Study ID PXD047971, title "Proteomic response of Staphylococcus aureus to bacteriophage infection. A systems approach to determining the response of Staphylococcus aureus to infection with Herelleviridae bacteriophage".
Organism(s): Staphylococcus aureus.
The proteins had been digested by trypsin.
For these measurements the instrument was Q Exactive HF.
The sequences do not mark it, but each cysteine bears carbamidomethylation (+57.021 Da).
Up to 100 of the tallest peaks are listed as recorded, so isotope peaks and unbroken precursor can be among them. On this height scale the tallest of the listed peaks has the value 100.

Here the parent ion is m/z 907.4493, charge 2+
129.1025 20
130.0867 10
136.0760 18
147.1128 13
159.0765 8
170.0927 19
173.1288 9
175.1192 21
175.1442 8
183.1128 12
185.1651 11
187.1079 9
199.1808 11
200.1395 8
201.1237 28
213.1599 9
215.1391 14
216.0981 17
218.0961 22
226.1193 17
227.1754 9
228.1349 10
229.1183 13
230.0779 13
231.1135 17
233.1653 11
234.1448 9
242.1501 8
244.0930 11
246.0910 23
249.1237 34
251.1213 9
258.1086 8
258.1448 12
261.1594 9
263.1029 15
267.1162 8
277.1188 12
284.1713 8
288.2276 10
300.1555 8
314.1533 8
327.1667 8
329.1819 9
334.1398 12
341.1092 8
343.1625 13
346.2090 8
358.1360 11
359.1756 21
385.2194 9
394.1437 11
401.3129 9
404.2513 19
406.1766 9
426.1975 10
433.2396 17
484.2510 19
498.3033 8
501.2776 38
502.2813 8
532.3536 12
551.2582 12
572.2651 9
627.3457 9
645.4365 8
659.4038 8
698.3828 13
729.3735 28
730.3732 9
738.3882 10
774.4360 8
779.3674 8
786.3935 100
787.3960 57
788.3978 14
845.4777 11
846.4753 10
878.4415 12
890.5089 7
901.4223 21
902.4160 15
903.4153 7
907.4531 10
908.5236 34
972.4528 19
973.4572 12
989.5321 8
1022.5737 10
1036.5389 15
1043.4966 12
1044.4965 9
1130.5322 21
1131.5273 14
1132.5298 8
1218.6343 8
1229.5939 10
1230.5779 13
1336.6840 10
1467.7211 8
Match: ISMFDALGEADFIGLSK
Conf.: probable, 90%
Elemental formula: C82H128N18O26S
Calculated mass: 1812.8968 Da
Error: -7.0 ppm
Bonds covered: 5 of 16
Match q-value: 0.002
Source protein: ATP-dependent DNA helicase PcrA (pcrA, P64318)
Location: 434-450
Specificity: one end was not made by the enzyme
Residues the ladder does not order: I1-S2, M3-L7, G8-I13, G14-L15
Fragment annotation:
- 129.1025: y1-H2O
- 130.0867: y1-NH3
- 147.1128: y1
- 173.1288: a2
- 183.1128: b2-H2O
- 201.1237: b2
- 234.1448: y2
- 314.1533: b3-H2O
- 404.2513: y4
- 907.4531: precursor++
- 1036.5389: y10